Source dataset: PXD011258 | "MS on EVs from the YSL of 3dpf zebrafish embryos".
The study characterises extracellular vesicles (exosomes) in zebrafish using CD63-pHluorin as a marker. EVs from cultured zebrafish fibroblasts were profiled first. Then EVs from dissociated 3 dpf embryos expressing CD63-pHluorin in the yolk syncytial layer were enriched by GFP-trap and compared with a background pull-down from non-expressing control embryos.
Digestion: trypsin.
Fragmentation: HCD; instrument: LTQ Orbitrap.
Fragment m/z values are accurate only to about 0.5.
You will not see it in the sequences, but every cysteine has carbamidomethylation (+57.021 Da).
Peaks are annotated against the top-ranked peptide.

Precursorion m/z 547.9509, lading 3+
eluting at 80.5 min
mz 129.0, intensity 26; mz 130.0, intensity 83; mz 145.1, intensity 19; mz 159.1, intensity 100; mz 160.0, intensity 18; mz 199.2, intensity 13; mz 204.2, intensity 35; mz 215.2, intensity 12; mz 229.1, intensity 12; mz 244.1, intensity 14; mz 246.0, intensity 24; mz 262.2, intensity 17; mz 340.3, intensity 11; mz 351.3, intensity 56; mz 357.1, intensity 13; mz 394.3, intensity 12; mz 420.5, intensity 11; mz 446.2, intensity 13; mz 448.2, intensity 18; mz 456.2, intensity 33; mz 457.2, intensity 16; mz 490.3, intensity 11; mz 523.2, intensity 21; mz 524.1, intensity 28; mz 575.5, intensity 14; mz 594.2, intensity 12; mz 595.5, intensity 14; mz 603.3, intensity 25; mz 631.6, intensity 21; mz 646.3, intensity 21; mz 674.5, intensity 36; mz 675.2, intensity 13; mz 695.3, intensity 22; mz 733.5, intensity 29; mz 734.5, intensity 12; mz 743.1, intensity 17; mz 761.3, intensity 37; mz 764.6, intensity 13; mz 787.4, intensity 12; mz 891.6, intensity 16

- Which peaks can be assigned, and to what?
  imm. W 159.1
y3 351.3
b7 761.3
b6 674.5
y2 204.2
b4 456.2
a1 or y1-H2O 129.0
b5 603.3
y7 695.3
y5 523.2
b12 2+ 646.3
y4-H2O 448.2
y5 2+ 262.2
b2 244.1
b3 357.1
y6 594.2

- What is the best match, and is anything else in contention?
  RSIVFASWTAGDFGK
How sure: 0.99

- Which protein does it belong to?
  Transferrin receptor protein 1 (tfr1b, A0AB32TIL0), residues 451 to 465.

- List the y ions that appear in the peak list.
  y2, y3, y5, y6 and y7.

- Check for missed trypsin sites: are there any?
  1; cleavage was missed after R1.